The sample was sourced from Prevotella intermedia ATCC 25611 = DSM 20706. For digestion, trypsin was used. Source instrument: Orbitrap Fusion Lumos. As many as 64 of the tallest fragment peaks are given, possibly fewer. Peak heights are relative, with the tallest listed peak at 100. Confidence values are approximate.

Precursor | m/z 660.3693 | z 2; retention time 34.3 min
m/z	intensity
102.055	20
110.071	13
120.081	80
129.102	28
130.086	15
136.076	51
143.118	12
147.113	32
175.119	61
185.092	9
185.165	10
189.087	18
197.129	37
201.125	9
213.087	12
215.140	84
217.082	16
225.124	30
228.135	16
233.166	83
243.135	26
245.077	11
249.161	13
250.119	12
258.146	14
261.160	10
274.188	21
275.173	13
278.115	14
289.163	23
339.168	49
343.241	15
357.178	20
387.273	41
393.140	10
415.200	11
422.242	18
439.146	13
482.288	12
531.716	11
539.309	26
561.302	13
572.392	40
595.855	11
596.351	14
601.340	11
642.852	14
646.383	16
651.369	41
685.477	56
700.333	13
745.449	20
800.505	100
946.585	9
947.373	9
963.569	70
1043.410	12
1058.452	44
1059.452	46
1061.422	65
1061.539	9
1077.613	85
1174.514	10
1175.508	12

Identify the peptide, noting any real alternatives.
ELNYDLK[+57.0215]LVR (90%)

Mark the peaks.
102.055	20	a1
110.071	13	?
120.081	80	?
129.102	28	?
130.086	15	?
136.076	51	immonium Y
143.118	12	?
147.113	32	?
175.119	61	y1
185.092	9	?
185.165	10	?
189.087	18	?
197.129	37	?
201.125	9	?
213.087	12	?
215.140	84	a2
217.082	16	?
225.124	30	b2-H2O
228.135	16	int LN
233.166	83	?
243.135	26	b2
245.077	11	?
249.161	13	?
250.119	12	int NY-CO
258.146	14	?
261.160	10	?
274.188	21	y2
275.173	13	?
278.115	14	int NY
289.163	23	?
339.168	49	b3-H2O
343.241	15	y5^2
357.178	20	b3
387.273	41	y3
393.140	10	int NYD
415.200	11	?
422.242	18	?
439.146	13	?
482.288	12	y7^2
531.716	11	?
539.309	26	y8^2
561.302	13	?
572.392	40	y4
595.855	11	y9^2
596.351	14	y9^2 isotope
601.340	11	?
642.852	14	?
646.383	16	?
651.369	41	precursor-H2O^2
685.477	56	y5
700.333	13	?
745.449	20	?
800.505	100	y6
946.585	9	?
947.373	9	?
963.569	70	y7
1043.410	12	?
1058.452	44	?
1059.452	46	?
1061.422	65	?
1061.539	9	?
1077.613	85	y8
1174.514	10	?
1175.508	12	?